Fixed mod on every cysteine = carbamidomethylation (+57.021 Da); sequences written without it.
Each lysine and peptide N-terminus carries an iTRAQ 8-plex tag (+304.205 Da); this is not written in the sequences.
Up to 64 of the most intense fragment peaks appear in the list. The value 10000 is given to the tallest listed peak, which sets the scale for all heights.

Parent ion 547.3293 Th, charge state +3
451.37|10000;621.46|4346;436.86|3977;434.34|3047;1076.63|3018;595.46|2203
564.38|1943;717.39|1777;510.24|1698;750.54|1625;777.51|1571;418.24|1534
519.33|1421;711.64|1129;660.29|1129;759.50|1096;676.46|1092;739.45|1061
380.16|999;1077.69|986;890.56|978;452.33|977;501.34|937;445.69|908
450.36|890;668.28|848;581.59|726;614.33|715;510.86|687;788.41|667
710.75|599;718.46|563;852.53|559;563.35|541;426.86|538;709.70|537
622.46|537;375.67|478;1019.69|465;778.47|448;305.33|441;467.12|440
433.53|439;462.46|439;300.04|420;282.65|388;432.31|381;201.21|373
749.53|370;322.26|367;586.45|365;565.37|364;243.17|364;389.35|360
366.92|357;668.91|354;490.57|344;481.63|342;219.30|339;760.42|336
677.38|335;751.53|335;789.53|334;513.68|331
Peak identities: 451.37 (y1 +K) | 564.38 (y2 +I) | 621.46 (y3 +G) | 750.54 (y4 +E) | 432.31 (y5++ +L) | 434.34 (b1 +E) | 563.35 (b2 +E) | 676.46 (b3 +L) | 777.51 (b4 +T) | 389.35 (b4++) | 890.56 (b5 +L) | 445.69 (b5++) | 1019.69 (b6 +E) | 510.24 (b6++) | 1076.63 (b7 +G) | 759.50 (b4-H2O) | 380.16 (b4-H2O++) | 436.86 (b5-H2O++) | 501.34 (b6-H2O++) | 452.33 (y1 M+1) | 565.37 (y2 M+1) | 622.46 (y3 M+1) | 677.38 (b3 M+1) | 751.53 (y4 M+1) | 760.42 (b4-H2O M+1) | 778.47 (b4 M+1)
Peptide matches:
  EELTLEGIK, secure, 99%
Modified residues: only the fixed ones; Formula: C59[13C]14H126N16[15N]2O23; Theoretical neutral mass: 1638.9654 Da; Matched intensity: 62%; Bonds covered: 8 of 8; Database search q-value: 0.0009; Protein match: Eukaryotic initiation factor 4A-II (Eif4a2, Q5RKI1); Location: 240-248; Neutral mass: 1638.966 Da; Residues whose order the peaks leave open: none

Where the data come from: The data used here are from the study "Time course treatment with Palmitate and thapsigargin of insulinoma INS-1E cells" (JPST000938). Sample origin: Rattus rattus. Conditions of this sample: material: INS-1E insulinoma cells; strain: INS-1E. The peptides result from digestion with trypsin. The measurements used LTQ Orbitrap Velos as the mass spectrometer and CID for fragmentation. Fragments were measured at unit resolution, so match them within 0.5 m/z.